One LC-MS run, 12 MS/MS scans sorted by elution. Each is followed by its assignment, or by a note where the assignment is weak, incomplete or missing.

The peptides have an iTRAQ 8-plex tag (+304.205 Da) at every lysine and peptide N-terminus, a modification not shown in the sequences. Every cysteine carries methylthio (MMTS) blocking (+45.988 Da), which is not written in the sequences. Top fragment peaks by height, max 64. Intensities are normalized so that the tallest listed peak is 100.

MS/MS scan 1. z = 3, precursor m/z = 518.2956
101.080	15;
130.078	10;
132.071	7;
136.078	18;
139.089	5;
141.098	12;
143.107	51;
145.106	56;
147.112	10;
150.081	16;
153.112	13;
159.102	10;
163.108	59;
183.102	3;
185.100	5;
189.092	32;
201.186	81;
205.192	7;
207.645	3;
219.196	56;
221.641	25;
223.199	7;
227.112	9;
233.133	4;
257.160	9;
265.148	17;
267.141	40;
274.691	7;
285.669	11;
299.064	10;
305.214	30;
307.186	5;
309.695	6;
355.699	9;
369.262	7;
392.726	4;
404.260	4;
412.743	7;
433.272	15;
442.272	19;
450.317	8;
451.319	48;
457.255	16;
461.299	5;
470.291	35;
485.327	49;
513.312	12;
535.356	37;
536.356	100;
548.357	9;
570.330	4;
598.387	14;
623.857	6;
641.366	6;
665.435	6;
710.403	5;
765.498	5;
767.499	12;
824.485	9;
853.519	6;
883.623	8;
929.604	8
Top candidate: HAQSPEFK at M+1
Assignment confidence: moderate
Precursor neutral mass: 1551.865 Da (M+1 peak)
Identified fragments: 221.641 is b1^2; 257.160 is b2^2; 305.214 is cleaved tag; 355.699 is b4-H2O^2; 412.743 is y4^2; 442.272 is b1; 451.319 is y1; 513.312 is b2; 598.387 is y2; 641.366 is b3; 710.403 is y3-NH3; 824.485 is y4

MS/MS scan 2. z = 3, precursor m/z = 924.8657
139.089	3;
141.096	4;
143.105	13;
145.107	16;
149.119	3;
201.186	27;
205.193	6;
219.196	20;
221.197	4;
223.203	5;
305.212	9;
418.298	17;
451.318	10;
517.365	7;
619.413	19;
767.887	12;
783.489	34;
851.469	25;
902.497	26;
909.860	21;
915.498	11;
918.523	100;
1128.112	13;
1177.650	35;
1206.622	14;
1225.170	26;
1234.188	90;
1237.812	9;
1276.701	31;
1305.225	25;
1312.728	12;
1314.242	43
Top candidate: LVESQETDRGDRPTKK at M+1
Assignment confidence: strong
PTMs: only the fixed ones; Precursor neutral mass: 2771.575 Da (M+1 peak)
Identified fragments: 305.212 is cleaved tag; 418.298 is b1; 451.318 is y1; 517.365 is b2; 619.413 is y5^2; 767.887 is b11^2; 783.489 is y8^2; 918.523 is prec-H2O^3; 1128.112 is y14^2; 1177.650 is y15^2; 1206.622 is b8; 1237.812 is y5

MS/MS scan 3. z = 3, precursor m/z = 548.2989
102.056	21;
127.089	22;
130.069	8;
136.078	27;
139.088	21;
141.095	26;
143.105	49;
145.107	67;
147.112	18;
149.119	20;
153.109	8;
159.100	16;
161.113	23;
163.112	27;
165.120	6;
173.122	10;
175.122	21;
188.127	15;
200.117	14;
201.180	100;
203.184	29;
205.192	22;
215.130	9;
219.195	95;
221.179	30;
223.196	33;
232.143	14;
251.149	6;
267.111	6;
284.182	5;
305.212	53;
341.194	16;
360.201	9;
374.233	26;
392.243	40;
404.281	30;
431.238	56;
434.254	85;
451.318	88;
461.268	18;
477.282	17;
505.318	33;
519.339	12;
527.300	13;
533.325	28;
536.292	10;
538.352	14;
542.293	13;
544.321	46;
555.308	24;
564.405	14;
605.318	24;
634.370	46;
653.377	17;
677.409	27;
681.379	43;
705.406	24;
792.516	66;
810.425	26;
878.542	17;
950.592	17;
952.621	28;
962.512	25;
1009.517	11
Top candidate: SLEAQQ[Deamidated]HLAQGR
Assignment confidence: strong
PTMs: deamidation on Q6; Precursor neutral mass: 1641.875 Da
Identified fragments: 102.056 is immonium E; 175.122 is y1; 232.143 is y2; 305.212 is cleaved tag; 341.194 is y6^2; 360.201 is y3; 392.243 is b1; 431.238 is y4; 527.300 is y5-NH3; 542.293 is prec-H2O^3; 544.321 is y5; 634.370 is b3; 681.379 is y6; 705.406 is b4; 810.425 is y7; 962.512 is b6; 1009.517 is y9

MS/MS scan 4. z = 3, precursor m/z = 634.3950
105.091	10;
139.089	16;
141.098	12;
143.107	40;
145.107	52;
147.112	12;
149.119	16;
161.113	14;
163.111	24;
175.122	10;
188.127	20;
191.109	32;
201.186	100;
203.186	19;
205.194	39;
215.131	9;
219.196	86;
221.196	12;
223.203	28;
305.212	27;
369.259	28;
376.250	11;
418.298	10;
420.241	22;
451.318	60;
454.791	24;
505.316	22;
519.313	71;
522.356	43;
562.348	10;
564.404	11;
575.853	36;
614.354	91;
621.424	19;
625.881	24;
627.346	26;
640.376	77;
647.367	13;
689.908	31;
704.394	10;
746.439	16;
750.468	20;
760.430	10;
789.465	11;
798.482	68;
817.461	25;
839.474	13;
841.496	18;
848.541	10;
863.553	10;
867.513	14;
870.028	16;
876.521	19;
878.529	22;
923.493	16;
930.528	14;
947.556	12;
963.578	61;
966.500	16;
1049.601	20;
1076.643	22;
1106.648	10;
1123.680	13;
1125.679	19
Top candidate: KGNEIEVAK at M+1
Assignment confidence: very strong
PTMs: only the fixed ones; Precursor neutral mass: 1900.163 Da (M+1 peak)
Identified fragments: 305.212 is cleaved tag; 369.259 is b1^2; 451.318 is y1; 454.791 is b3^2; 519.313 is b4^2; 522.356 is y2; 575.853 is b5^2; 621.424 is y3; 640.376 is b6^2; 689.908 is b7^2; 750.468 is y4; 863.553 is y5; 1106.648 is y7

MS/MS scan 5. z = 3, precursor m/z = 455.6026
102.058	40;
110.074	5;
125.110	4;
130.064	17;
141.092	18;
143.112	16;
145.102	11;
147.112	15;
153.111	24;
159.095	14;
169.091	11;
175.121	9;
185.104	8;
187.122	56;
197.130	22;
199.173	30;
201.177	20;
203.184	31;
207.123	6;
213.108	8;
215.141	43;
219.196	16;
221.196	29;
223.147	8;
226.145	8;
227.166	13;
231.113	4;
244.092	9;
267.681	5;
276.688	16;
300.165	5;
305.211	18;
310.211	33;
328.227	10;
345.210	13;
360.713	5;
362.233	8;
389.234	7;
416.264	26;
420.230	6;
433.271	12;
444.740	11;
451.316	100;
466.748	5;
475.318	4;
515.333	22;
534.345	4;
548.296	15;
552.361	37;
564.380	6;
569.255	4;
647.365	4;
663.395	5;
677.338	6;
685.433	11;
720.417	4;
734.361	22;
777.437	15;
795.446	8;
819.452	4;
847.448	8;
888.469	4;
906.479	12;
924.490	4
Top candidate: QDEGLVAGIR at M+3
Assignment confidence: moderate
Precursor neutral mass: 1363.786 Da (M+3 peak)
Identified fragments: 175.121 is y1; 305.211 is cleaved tag; 416.264 is y4; 433.271 is b1; 515.333 is y5; 548.296 is b2; 677.338 is b3; 685.433 is y7; 734.361 is b4; 819.452 is a5; 847.448 is b5

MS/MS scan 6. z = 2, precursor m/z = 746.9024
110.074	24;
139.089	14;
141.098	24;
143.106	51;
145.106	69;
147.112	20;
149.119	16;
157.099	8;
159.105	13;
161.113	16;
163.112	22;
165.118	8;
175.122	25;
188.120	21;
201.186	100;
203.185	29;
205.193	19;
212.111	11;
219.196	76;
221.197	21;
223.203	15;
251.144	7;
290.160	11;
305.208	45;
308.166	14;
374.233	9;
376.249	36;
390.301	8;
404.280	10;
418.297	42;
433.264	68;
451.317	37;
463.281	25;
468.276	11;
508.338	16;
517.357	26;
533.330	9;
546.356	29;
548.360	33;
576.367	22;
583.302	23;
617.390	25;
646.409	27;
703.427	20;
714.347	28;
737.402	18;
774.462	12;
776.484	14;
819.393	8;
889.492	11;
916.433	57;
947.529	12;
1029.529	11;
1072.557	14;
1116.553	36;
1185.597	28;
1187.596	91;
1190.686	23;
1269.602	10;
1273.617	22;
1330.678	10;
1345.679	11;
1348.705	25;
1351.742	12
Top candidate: ASLPGLSEEER at M+1
Assignment confidence: moderate
Precursor neutral mass: 1491.790 Da (M+1 peak)
Identified fragments: 175.122 is y1; 376.249 is b1; 463.281 is b2; 576.367 is b3; 737.402 is prec-H2O^2; 819.393 is y7; 916.433 is y8; 1029.529 is y9; 1116.553 is y10

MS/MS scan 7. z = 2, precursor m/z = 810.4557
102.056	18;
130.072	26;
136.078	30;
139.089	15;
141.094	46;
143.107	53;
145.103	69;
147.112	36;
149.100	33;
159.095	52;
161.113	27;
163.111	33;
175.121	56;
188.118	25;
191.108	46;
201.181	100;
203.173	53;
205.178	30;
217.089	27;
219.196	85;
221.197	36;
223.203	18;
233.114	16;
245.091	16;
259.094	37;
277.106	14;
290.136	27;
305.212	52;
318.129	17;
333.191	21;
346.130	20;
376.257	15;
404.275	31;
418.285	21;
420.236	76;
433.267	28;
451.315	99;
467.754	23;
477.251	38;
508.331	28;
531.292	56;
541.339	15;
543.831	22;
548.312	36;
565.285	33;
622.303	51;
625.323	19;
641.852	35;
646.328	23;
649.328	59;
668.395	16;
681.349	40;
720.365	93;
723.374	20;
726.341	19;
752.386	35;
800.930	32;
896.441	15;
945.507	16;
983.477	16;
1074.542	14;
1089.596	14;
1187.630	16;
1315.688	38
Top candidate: QLEVTVN[Deamidated]GIGER
Assignment confidence: weak
Precursor neutral mass: 1618.897 Da
Identified fragments: 102.056 is immonium E; 175.121 is y1; 305.212 is cleaved tag; 433.267 is b1; 531.292 is y5; 646.328 is y6; 945.507 is y9; 1074.542 is y10; 1089.596 is b7; 1187.630 is y11

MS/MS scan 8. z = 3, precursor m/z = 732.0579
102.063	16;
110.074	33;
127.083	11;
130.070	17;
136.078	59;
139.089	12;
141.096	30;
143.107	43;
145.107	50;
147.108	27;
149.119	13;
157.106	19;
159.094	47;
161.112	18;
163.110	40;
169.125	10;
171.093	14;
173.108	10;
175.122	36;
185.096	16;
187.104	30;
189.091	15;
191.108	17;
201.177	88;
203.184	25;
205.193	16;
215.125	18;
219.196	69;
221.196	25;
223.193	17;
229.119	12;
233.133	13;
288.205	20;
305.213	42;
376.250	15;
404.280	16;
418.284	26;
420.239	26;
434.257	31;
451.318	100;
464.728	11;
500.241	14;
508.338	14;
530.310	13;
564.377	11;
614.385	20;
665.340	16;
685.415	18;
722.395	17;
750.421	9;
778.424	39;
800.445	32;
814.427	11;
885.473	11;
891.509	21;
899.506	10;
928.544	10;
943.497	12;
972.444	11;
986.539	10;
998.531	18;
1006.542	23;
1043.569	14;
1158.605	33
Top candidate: EGSSIIN[Deamidated]TTSVN[Deamidated]AYK
Assignment confidence: very strong
PTMs: deamidation on N7 and deamidation on N12; Precursor neutral mass: 2193.152 Da
Identified fragments: 136.078 is immonium Y; 305.213 is cleaved tag; 434.257 is b1; 451.318 is y1; 614.385 is y2; 665.340 is b4; 685.415 is y3; 778.424 is b5; 800.445 is y4; 891.509 is b6; 899.506 is y5; 986.539 is y6; 1006.542 is b7

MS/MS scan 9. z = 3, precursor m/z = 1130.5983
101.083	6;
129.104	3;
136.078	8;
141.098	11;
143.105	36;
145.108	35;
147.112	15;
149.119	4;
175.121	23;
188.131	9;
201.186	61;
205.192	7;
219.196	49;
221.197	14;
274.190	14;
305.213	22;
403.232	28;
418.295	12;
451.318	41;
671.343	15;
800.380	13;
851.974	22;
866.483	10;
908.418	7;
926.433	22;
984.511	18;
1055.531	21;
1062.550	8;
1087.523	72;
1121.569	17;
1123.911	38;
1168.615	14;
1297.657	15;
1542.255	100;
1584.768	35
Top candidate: HNDELAALESWDSGKPYEQSAK at M+2
Assignment confidence: strong
PTMs: only the fixed ones; Precursor neutral mass: 3388.773 Da (M+2 peak)
Identified fragments: 136.078 is immonium Y; 305.213 is cleaved tag; 451.318 is y1; 671.343 is b3; 800.380 is b4; 851.974 is y10^2; 866.483 is y5; 984.511 is b6; 1055.531 is b7; 1123.911 is prec-H2O^3; 1168.615 is b8; 1297.657 is b9

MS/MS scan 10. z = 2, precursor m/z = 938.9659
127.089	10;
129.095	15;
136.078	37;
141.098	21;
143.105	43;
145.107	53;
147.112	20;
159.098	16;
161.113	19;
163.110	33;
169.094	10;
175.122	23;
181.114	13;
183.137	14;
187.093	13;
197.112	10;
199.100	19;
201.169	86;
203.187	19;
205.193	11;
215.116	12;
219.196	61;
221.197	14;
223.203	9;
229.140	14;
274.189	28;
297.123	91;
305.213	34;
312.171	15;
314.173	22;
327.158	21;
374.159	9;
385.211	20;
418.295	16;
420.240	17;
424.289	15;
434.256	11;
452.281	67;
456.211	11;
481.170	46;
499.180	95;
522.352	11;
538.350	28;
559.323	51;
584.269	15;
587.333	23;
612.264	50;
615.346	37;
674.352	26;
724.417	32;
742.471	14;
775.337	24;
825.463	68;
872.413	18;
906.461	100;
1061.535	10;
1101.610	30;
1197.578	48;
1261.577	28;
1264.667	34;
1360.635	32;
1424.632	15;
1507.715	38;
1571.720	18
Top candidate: FYPIDM[Oxidation]DDGVEVR at M+1
Assignment confidence: very strong
PTMs: oxidation on M6; Precursor neutral mass: 1875.917 Da (M+1 peak)
Identified fragments: 136.078 is immonium Y; 175.122 is y1; 274.189 is y2; 305.213 is cleaved tag; 424.289 is a1; 452.281 is b1; 559.323 is y5; 615.346 is b2; 674.352 is y6; 872.413 is y8-CH4SO; 906.461 is prec-CH4SO^2; 1197.578 is y11-CH4SO; 1261.577 is y11; 1360.635 is y12-CH4SO; 1424.632 is y12

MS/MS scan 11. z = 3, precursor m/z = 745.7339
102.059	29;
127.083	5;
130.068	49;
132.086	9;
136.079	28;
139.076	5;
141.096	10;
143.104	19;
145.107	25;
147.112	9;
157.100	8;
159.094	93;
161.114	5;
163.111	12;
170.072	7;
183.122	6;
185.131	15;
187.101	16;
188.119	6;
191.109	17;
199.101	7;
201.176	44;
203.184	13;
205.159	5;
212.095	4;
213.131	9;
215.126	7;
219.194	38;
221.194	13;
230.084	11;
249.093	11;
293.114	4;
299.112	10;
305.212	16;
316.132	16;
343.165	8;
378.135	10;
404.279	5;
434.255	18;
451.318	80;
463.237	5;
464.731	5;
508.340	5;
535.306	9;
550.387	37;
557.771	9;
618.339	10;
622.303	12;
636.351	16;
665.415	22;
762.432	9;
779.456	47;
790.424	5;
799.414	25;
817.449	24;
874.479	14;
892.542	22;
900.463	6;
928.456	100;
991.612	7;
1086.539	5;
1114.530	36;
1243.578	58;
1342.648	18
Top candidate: ETTYEWEVLNDVK at M+1
Assignment confidence: very strong
PTMs: only the fixed ones; Precursor neutral mass: 2234.180 Da (M+1 peak)
Identified fragments: 159.094 is immonium W; 293.114 is internal YE; 305.212 is cleaved tag; 316.132 is internal EW; 434.255 is b1; 451.318 is y1; 535.306 is b2; 550.387 is y2; 618.339 is b3-H2O; 636.351 is b3; 665.415 is y3; 762.432 is y4-NH3; 779.456 is y4; 799.414 is b4; 892.542 is y5; 900.463 is a5; 928.456 is b5; 991.612 is y6; 1086.539 is a6; 1114.530 is b6; 1243.578 is b7; 1342.648 is b8

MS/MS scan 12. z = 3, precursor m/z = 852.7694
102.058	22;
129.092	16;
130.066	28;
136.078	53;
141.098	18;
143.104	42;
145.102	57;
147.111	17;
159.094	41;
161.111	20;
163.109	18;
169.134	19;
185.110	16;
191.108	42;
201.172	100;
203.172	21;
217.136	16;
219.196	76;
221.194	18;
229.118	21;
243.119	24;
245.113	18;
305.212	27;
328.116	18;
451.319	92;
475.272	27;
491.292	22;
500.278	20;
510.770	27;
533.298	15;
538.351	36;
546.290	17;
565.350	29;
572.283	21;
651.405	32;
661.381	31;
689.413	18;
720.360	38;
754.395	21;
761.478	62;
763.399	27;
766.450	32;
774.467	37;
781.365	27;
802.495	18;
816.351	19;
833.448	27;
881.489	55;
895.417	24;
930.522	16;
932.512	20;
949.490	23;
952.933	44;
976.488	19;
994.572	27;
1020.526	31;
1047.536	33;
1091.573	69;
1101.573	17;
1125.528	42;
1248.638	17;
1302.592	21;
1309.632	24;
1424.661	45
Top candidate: WNDIVDFDDHLDDISK at M+1
Assignment confidence: very strong
PTMs: only the fixed ones; Precursor neutral mass: 2555.286 Da (M+1 peak)
Identified fragments: 159.094 is immonium W; 305.212 is cleaved tag; 451.319 is y1; 491.292 is b1; 538.351 is y2; 720.360 is b3; 766.450 is y4; 781.365 is b10^2; 833.448 is b4; 881.489 is y5; 895.417 is b12^2; 932.512 is b5; 952.933 is b13^2; 994.572 is y6; 1047.536 is b6; 1309.632 is b8; 1424.661 is b9

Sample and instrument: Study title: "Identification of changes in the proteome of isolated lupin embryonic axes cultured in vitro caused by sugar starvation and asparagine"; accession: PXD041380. Species in the dataset: Lupinus albus and Lupinus mutabilis. The study asks how sugar starvation and asparagine feeding change the proteome of lupin embryonic axes, with a focus on lipid breakdown, peroxisomes and autophagy. Embryonic axes of white lupin and Andean lupin were isolated from imbibed seeds and cultured for 96 h in the dark on Heller medium with or without 60 mM sucrose, each with or without 35 mM asparagine. Proteins were compared by multiplexed iTRAQ labelling in three independent experiments. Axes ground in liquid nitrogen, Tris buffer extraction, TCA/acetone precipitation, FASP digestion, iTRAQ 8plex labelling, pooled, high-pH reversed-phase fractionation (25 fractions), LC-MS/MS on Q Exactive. The proteins underwent trypsin digestion. Tandem mass spectra were obtained on Q Exactive.